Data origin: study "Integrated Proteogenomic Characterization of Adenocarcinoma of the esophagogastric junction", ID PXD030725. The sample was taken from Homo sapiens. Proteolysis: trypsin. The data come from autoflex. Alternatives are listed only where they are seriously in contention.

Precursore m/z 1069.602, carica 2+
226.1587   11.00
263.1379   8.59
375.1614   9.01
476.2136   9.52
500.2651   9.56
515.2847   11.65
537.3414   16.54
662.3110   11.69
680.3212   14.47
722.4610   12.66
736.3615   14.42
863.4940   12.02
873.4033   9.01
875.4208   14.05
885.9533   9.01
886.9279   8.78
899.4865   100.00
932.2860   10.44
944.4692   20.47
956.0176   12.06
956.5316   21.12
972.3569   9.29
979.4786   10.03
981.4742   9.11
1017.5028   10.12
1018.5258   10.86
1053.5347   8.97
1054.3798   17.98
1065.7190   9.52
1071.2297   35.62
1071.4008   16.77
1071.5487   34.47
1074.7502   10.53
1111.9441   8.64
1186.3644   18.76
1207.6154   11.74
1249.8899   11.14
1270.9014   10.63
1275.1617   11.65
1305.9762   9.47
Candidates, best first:
#1 GAVIPVLANFIVTGEEQGVPK, tentative, 50%
#2 something unlisted, tentative, 50%
Peak identities: 537.3414 is b6; 736.3615 is y14-NH3++; 899.4865 is y17++; 944.4692 is y9; 956.0176 is y18++